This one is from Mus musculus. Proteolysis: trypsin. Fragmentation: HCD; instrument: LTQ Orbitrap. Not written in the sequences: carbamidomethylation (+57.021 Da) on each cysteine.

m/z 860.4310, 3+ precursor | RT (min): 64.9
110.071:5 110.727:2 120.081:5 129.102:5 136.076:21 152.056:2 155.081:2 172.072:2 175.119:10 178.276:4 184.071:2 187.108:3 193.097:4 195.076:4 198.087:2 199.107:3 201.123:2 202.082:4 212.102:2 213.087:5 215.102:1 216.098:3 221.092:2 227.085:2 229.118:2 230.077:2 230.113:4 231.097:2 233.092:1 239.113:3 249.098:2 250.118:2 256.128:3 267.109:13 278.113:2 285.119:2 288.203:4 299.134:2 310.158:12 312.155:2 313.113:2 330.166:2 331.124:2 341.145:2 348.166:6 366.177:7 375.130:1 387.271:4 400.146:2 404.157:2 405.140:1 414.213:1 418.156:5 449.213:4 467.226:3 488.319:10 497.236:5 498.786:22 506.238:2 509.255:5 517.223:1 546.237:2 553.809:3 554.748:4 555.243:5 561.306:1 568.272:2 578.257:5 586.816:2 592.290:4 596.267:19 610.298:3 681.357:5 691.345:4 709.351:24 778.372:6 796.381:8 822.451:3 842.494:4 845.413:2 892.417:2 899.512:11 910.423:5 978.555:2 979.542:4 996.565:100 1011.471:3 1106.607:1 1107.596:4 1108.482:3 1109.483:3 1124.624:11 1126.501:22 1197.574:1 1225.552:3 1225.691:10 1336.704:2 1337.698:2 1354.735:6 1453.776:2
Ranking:
- HEVTEISNTDVETQPGK[+226.0776]TVIR (90%)
Modified residues: biotinylation on K17
Elemental formula: C109H179N31O39S
Share of listed intensity explained: 78%
Cleavages seen: 17 of 20
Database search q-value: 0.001
Protein match: AHNAK nucleoprotein (Ahnak, E9Q616)
Species: Mus musculus
Observed mass: 2578.271 Da
Assignments: 110.07 (imm H) | 155.08 (internal-PG) | 175.12 (y1) | 184.07 (internal-SN-H2O) | 187.11 (internal-DV-CO) | 198.09 (internal-NT-H2O) | 201.12 (internal-VT) | 202.08 (internal-SN) | 212.10 (internal-TQ-H2O) | 213.09 (internal-TE-H2O) | 215.10 (internal-DV) | 216.10 (internal-NT) | 229.12 (internal-EV) | 230.11 (internal-TQ) | 231.10 (internal-TE) | 239.11 (a2) | 249.10 (b2-H2O) | 267.11 (b2) | 288.20 (y2) | 312.16 (internal-EVT-H2O) | 313.11 (internal-NTD-H2O) | 330.17 (internal-EVT) | 331.12 (internal-NTD) | 348.17 (b3-H2O) | 366.18 (b3) | 387.27 (y3) | 418.16 (internal-SNTD) | 449.21 (b4-H2O) | 467.23 (b4) | 488.32 (y4) | 497.24 (b9-H2O^2) | 498.79 (y7^2) | 506.24 (b9^2) | 509.26 (internal-PGK[+226.0776]) | 553.81 (y8-H2O^2) | 554.75 (b10-H2O^2) | 555.24 (b10-NH3^2) | 568.27 (a5) | 578.26 (b5-H2O) | 596.27 (b5) | 610.30 (internal-PGK[+226.0776]T) | 681.36 (a6) | 691.35 (b6-H2O) | 709.35 (b6) | 778.37 (b7-H2O) | 796.38 (b7) | 822.45 (internal-PGK[+226.0776]TVI) | 842.49 (y5) | 892.42 (b8-H2O) | 899.51 (y6) | 910.42 (b8) | 978.56 (y7-H2O) | 979.54 (y7-NH3) | 996.57 (y7) | 1011.47 (b9) | 1106.61 (y8-H2O) | 1107.60 (y8-NH3) | 1108.48 (b10-H2O) | 1109.48 (b10-NH3) | 1124.62 (y8) | 1126.50 (b10) | 1336.70 (y10-H2O) | 1337.70 (y10-NH3) | 1453.78 (y11)